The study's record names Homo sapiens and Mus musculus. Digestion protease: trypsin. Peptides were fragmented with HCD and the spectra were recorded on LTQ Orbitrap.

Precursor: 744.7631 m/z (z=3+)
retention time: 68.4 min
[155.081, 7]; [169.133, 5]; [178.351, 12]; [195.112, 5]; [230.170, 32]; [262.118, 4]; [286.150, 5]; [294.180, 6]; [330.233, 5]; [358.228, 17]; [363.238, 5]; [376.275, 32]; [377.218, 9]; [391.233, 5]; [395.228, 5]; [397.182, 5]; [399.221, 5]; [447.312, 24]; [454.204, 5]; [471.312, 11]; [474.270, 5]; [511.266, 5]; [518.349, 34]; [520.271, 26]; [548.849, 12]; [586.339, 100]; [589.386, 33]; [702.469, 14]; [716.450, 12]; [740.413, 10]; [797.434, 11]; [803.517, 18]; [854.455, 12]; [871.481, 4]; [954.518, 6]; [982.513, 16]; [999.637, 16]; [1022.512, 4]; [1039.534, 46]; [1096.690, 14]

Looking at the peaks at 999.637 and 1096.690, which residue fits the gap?
Taking the difference yields 97.053, in agreement with proline (P), residue mass 97.053.

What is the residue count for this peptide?
Residue count: 19.

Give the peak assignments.
| m/z | ion |
|---|---|
| 155.081 | internal PG |
| 195.112 | internal PP |
| 230.170 | whole tag |
| 294.180 | internal PPV |
| 330.233 | a1+ |
| 358.228 | b1+ |
| 376.275 | y1+ |
| 391.233 | internal PPPV |
| 395.228 | internal PPVT |
| 397.182 | internal PGGGQ |
| 447.312 | y2+ |
| 454.204 | internal PGGGQG |
| 471.312 | b2+ |
| 518.349 | y3+ |
| 548.849 | y9++ |
| 586.339 | b3+ |
| 589.386 | y4+ |
| 702.469 | y5+ |
| 740.413 | b5+ |
| 797.434 | b6+ |
| 803.517 | y6+ |
| 854.455 | b7+ |
| 954.518 | a8+ |
| 982.513 | b8+ |
| 999.637 | y8+ |
| 1022.512 | b9-NH3+ |
| 1039.534 | b9+ |
| 1096.690 | y9+ |

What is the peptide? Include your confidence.
(tmt)-QLDPGGGQGPPPVTLAAAK(tmt)
Reliability: high, 99%

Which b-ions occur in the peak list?
b1, b2, b3, b5, b6, b7, b8 and b9.